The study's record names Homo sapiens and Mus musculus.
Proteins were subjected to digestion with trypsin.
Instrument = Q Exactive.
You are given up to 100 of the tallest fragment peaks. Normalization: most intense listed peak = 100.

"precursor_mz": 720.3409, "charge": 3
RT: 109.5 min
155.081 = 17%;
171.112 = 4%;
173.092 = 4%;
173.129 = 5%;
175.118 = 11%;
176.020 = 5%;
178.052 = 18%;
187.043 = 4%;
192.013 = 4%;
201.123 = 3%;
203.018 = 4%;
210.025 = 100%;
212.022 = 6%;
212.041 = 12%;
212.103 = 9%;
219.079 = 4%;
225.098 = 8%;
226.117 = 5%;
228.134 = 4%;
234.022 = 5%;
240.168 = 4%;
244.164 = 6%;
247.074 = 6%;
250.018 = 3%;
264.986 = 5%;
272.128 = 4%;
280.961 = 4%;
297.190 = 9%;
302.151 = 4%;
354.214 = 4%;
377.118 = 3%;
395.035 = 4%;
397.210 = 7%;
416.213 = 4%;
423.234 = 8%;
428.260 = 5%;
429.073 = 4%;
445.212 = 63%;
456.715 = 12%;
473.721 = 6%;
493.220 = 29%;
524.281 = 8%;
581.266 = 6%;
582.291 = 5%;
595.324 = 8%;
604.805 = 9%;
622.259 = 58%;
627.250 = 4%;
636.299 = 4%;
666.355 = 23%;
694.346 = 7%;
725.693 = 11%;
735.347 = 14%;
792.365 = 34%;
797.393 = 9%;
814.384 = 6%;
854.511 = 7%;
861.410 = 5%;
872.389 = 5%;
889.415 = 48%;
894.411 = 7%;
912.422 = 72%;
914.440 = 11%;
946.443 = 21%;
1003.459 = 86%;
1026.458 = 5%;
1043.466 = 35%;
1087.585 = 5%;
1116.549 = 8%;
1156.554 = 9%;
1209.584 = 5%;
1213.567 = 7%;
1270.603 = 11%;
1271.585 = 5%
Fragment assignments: {"1003.459": "y10", "912.422": "b9", "445.212": "y8²⁺", "622.259": "y5", "889.415": "y8", "1043.466": "b10", "792.365": "y7", "493.220": "y4", "666.355": "b7", "946.443": "y9", "155.081": "b2-H2O", "735.347": "y6", "456.715": "b9²⁺", "175.118": "y1", "1270.603": "b13", "797.393": "b8", "212.103": "internal GGP", "1156.554": "b11", "1116.549": "y11", "423.234": "b4", "595.324": "b6", "524.281": "b5", "894.411": "b9-H2O", "1213.567": "b12", "397.210": "internal PGIE", "473.721": "y9²⁺", "247.074": "internal MD", "872.389": "y8-NH3", "219.079": "internal MD-CO", "228.134": "internal LGG", "173.092": "b2", "171.112": "internal LG", "302.151": "internal MLG"}
Candidate sequences:
1) TAIHTAAMDMLGGPGIESQCR (99%)
PTMs: none; Elemental formula: C88H147N27O30S3; Calculated mass: 2157.9969 Da; Intensity explained: 66%; Bonds covered: 16 of 20; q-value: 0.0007; Measured neutral mass: 2158.001 Da